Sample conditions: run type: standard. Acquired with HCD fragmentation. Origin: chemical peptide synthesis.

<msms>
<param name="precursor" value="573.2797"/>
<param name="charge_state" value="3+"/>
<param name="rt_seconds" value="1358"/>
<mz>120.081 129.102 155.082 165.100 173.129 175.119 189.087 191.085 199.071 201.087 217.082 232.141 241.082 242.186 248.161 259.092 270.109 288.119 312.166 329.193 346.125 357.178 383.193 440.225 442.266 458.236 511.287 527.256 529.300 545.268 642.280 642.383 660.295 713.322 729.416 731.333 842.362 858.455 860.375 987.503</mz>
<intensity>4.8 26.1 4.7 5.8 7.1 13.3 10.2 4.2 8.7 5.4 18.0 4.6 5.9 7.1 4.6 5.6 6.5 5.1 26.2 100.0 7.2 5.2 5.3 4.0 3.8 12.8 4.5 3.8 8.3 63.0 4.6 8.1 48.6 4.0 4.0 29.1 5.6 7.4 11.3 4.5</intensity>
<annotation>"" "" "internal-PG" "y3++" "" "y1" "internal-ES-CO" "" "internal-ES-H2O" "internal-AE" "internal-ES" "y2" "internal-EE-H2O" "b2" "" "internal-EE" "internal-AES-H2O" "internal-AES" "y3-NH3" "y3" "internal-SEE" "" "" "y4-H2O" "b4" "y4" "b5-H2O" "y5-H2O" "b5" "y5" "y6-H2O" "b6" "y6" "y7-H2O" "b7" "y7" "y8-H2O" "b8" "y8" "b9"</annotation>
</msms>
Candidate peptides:
1) LKAESISEEADSEPGR (0.98)
Modified residues: none; Chemical formula: C70H116N20O30; Precursor mass error: +0.4 ppm; Stretches of unproven order: L1-K2, A3-E4